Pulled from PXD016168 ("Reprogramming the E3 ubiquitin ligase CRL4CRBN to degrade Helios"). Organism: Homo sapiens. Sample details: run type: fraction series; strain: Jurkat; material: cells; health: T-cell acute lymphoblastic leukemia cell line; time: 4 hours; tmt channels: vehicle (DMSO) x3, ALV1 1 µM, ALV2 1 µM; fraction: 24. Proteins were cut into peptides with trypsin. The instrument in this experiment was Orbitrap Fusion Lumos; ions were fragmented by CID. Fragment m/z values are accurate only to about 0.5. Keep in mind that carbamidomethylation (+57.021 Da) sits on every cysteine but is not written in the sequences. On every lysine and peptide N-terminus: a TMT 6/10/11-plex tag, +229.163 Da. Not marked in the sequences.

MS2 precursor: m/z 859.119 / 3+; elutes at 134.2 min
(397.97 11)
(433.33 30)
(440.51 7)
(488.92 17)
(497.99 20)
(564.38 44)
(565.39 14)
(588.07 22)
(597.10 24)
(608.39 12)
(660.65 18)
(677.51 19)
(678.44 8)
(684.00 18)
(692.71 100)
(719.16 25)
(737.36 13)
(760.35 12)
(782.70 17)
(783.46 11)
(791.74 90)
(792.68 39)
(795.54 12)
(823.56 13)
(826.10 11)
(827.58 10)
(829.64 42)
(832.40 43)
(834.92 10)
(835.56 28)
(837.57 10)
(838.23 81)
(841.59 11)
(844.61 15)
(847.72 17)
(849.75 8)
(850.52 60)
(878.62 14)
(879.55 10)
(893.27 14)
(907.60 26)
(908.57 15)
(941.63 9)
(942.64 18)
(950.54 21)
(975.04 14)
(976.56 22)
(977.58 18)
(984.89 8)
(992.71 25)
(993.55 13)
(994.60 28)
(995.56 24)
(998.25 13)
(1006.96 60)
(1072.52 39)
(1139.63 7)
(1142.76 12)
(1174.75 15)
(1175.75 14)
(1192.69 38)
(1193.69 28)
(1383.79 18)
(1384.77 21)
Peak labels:
- y2, 433.33
- y3, 564.38
- y4, 677.51
- y6, 878.62
- y7, 992.71
- y8, 1139.63
- y10, 1383.79
- y10^2, 692.71
- y12^2, 791.74
- y13^2, 834.92
- y16^2, 984.89
- b4, 608.39
- b5, 737.36
- b6^2, 397.97
- b7, 907.60
- b8, 994.60
- b8^2, 497.99
- b10, 1192.69
- b10^2, 597.10
- b12^2, 719.16
- b14^2, 849.75
- b15^2, 893.27
- b17^2, 1006.96
- b18^2, 1072.52
- y13-18^2, 826.10
- b8-18, 976.56
- b10-18^2, 588.07
- y3 iso1, 565.39
- y4 iso1, 678.44
- y6 iso1, 879.55
- b7 iso1, 908.57
- y7 iso1, 993.55
- b10 iso1, 1193.69
Matches:
1) LGAHEGLSPTPFM(+15.99)NSNLMGK | 0.99
Mods: oxidation on M13
Elemental formula: C107[13C]8H185N27[15N]2O33S2
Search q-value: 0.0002
Organism: Homo sapiens
Observed mass: 2574.335 Da